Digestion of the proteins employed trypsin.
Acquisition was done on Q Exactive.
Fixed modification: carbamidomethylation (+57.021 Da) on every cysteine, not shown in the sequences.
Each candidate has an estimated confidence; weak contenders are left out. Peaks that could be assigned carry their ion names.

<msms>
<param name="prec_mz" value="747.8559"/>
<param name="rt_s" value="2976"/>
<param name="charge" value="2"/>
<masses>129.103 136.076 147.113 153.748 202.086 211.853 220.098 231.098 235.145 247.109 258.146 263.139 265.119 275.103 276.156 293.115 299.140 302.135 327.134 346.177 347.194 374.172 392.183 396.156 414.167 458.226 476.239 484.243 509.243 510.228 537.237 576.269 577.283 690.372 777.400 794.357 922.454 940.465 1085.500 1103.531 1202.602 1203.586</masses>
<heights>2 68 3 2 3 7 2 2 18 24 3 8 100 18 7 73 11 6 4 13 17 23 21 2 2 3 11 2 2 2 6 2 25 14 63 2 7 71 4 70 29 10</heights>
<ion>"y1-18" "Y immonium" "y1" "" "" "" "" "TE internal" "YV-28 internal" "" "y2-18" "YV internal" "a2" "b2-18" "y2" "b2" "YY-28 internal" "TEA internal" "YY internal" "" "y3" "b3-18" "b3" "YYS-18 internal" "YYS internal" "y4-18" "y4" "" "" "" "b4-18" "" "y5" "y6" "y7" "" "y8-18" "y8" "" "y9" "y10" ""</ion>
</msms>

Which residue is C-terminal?
Lysine, written K.

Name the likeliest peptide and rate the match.
EYVYYSLTEAEK
ID confidence: near certain, 99%
Other contenders: none found

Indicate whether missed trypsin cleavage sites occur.
It has none.

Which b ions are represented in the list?
b2 and b3.

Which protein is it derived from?
Aconitate hydratase (acnA, Q57FS8), residues 19 to 30.